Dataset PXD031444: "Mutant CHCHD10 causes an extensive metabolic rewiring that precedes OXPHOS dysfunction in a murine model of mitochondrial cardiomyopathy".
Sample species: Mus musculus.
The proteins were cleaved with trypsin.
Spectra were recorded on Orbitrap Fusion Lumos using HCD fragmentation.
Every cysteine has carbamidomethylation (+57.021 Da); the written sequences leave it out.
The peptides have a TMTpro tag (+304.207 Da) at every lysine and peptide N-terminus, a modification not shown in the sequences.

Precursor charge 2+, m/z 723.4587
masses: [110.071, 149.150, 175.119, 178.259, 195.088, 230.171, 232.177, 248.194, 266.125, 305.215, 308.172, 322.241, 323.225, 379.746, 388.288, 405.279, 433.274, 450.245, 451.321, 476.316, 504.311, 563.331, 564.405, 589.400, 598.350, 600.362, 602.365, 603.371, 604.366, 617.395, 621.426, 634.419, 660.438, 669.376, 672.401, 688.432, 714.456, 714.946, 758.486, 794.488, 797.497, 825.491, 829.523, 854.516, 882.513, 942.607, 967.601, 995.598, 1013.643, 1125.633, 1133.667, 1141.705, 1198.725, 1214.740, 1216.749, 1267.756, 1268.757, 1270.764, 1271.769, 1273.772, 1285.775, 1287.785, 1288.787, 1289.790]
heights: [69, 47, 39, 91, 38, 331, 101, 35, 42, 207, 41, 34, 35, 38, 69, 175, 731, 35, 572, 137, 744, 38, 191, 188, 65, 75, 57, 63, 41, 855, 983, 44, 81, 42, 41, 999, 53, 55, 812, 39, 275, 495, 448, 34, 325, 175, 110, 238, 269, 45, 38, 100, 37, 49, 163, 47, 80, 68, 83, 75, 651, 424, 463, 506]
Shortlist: {"QALAHGLK": "firm"}
Modified residues: only the fixed ones
Calculated mass: 1444.9011 Da
Precursor error: +1.2 ppm
Backbone bonds with an ion: 7 of 7
Precursor neutral mass: 1444.903 Da
Fragment matches: 688.432 = b4, 621.426 = y3, 617.395 = b3, 758.486 = y4, 504.311 = b2, 433.274 = b1, 451.321 = y1, 825.491 = b5, 829.523 = y5, 882.513 = b6, 797.497 = a5, 1013.643 = y7, 995.598 = b7, 305.215 = tag ion, 564.405 = y2, 589.400 = a3, 405.279 = a1, 942.607 = y6, 476.316 = a2, 967.601 = a7, 660.438 = a4, 110.071 = imm. H, 714.946 = parent-NH3 2+, 714.456 = parent-H2O 2+, 266.125 = int. AHG, 308.172 = int. HGL, 379.746 = y4 2+, 195.088 = int. HG, 854.516 = a6